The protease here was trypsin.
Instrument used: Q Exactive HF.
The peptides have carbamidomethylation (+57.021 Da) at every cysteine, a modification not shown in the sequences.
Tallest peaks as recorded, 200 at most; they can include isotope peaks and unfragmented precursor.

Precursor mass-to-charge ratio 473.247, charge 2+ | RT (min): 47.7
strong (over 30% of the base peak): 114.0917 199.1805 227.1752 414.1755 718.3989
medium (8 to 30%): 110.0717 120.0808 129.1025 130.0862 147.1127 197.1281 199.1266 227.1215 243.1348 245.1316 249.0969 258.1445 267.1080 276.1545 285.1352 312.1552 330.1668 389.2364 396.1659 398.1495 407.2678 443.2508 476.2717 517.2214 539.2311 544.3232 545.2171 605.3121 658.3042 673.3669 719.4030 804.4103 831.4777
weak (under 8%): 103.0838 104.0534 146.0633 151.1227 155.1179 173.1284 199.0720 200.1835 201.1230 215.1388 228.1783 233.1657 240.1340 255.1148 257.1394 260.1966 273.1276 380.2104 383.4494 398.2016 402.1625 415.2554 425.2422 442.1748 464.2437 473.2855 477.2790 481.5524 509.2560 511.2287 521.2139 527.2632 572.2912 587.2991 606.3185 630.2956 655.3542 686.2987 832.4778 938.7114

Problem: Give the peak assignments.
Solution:
m/z 104.05: imm M
m/z 110.07: imm H
m/z 114.09: a1+
m/z 120.08: imm F
m/z 129.10: y1-H2O+
m/z 130.09: y1-NH3+
m/z 147.11: y1+
m/z 245.13: a2+
m/z 255.11: b2-H2O+
m/z 260.20: y2+
m/z 273.13: b2+
m/z 396.17: int. EHF-H2O
m/z 398.15: int. MEH
m/z 402.16: b3+
m/z 407.27: y3+
m/z 414.18: int. EHF
m/z 464.24: prec-H2O++
m/z 521.21: b4-H2O+
m/z 527.26: int. EHFI
m/z 539.23: b4+
m/z 544.32: y4+
m/z 545.22: int. MEHF
m/z 655.35: y5-H2O+
m/z 658.30: a5+
m/z 673.37: y5+
m/z 686.30: b5+
m/z 804.41: y6+

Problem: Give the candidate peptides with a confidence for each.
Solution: (ac)-VMEHFIK (85%)

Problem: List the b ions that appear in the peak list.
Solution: b2, b3, b4 and b5.

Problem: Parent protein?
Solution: Endoplasmic reticulum chaperone BiP (HSPA5, P11021), residues 262 to 268.

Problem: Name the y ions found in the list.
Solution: y1, y2, y3, y4, y5 and y6.

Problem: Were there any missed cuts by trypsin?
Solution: None present.